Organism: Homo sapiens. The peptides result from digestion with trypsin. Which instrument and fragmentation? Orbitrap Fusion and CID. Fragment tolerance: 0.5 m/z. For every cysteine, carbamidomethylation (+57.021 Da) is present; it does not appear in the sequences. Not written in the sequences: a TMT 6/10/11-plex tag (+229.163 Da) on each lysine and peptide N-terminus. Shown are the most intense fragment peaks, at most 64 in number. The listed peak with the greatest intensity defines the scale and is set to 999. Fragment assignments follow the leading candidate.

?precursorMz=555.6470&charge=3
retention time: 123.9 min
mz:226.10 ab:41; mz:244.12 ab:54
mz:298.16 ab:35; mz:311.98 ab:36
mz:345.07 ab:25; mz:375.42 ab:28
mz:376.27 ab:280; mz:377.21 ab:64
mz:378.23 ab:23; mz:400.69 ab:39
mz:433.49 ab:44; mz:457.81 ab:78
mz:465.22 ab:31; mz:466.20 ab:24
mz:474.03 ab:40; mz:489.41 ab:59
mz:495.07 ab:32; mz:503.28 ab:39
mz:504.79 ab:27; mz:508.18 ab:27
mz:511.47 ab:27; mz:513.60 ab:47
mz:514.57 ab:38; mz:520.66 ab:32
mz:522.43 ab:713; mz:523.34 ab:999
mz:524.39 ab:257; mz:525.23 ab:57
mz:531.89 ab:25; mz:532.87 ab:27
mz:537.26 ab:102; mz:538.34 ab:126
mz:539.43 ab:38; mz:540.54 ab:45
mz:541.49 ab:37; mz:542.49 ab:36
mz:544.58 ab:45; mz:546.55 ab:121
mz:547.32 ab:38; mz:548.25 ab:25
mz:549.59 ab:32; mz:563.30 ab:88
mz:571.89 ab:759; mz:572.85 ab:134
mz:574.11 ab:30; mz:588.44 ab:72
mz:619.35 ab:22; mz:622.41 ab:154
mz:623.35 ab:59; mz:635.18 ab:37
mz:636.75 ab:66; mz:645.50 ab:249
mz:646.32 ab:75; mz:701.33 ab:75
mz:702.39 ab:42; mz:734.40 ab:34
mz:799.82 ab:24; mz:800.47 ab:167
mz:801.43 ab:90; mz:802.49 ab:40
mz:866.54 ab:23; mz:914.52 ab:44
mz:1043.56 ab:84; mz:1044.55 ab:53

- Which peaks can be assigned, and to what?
  376.27 -> y1 +K; 523.34 -> y2 +F; 622.41 -> y3 +V; 701.33 -> b4; 800.47 -> b5 +V; 400.69 -> b5^2; 914.52 -> b6 +N; 457.81 -> b6^2; 1043.56 -> b7 +E; 522.43 -> b7^2; 571.89 -> b8^2 +V; 645.50 -> b9^2 +F; 734.40 -> y4-17; 377.21 -> y1 isotope; 524.39 -> y2 isotope; 623.35 -> y3 isotope; 702.39 -> b4 isotope; 801.43 -> b5 isotope; 1044.55 -> b7 isotope

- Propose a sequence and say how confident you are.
  EDLNVNEVFK 0.99

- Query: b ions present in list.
  b4, b5, b6, b7, b8 and b9.

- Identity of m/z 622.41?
  m/z 622.41 is due to y3, that is, the last 3 residues (VFK), charge 1+.